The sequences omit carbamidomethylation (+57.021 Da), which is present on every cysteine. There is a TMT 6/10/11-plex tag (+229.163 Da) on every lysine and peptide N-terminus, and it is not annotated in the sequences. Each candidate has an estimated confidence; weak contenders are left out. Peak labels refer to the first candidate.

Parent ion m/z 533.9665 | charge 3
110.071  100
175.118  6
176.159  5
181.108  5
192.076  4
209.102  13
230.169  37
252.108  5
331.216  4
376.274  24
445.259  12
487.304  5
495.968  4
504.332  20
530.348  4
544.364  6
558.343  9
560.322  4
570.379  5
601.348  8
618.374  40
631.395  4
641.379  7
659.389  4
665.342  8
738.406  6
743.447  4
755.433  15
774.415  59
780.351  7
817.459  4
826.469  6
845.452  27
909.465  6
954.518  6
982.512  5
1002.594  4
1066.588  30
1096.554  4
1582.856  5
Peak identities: 110.071 H immonium; 181.108 internal AH-28; 209.102 internal AH; 230.169 intact tag; 252.108 internal HN; 331.216 b1; 376.274 y1; 445.259 b2; 487.304 y2-17; 504.332 y2; 530.348 a3; 558.343 b3; 601.348 y3-17; 618.374 y3; 631.395 a4; 641.379 b4-18; 659.389 b4; 738.406 y4-17; 755.433 y4; 774.415 b5; 817.459 a6; 826.469 y5; 845.452 b6; 954.518 a7; 982.512 b7; 1096.554 b8
Peptide call: TNLTDAHNQK, 0.99
Mods: only the fixed ones | Formula: C62[13C]8H116N18[15N]2O22 | Calculated monoisotopic mass: 1598.8782 Da | Mass error: -0.3 ppm | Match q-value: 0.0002 | Source protein: Uncharacterized protein (NEMVEDRAFT_v1g213829, A7SKS9) | Location: 219-228 | Species: Nematostella vectensis

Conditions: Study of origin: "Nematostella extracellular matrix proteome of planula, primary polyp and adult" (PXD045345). The sample is from Nematostella vectensis. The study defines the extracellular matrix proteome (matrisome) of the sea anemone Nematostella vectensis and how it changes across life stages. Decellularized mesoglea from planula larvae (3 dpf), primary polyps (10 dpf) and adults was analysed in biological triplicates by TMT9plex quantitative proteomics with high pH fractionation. Digestion was done with trypsin. Mass spectrometer: Q Exactive.